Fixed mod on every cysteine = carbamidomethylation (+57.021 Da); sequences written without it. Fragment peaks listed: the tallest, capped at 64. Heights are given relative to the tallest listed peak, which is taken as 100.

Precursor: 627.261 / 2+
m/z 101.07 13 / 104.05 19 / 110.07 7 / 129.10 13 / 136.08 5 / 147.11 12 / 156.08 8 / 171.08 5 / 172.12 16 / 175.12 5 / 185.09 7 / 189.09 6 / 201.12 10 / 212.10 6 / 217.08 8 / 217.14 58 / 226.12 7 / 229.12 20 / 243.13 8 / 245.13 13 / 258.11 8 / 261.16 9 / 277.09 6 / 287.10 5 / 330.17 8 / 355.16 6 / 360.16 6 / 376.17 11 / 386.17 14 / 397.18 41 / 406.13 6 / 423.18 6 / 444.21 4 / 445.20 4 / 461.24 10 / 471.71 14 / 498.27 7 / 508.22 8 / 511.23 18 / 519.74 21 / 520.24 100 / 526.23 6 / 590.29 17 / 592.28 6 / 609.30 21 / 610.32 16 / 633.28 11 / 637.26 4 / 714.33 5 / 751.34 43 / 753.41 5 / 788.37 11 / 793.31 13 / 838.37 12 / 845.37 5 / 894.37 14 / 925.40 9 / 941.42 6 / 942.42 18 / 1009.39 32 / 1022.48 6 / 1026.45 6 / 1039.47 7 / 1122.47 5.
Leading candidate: MLDTCGDAENK (confidence 0.99)
Mods: only the fixed ones
Formula: C48H80N14O21S2
Share of listed intensity explained: 27%
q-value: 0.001
Protein: Rho GTPase-activating protein 17 (ARHGAP17, A0A8V0Z535)
Neutral mass: 1252.507 Da
Interpreted peaks:
- 217.14: a2
- 1009.39: y9
- 104.05: imm. M
- 894.37: y8
- 245.13: b2
- 129.10: y1-H2O
- 793.31: y7
- 147.11: y1
- 633.28: y6
- 461.24: y4
- 261.16: y2
- 330.17: LDT internal
- 360.16: b3
- 1122.47: y10
- 444.21: y4-NH3

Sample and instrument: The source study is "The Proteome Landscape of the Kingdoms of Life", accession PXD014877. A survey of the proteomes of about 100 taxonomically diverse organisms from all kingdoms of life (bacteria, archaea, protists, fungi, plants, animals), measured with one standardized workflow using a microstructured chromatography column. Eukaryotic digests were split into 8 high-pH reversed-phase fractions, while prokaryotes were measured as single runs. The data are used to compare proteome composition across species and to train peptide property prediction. Experimental condition: organism: Gallus gallus; fraction: high-pH fraction 7. Protein digestion was performed with trypsin. MS/MS on Q Exactive, fragmentation by HCD.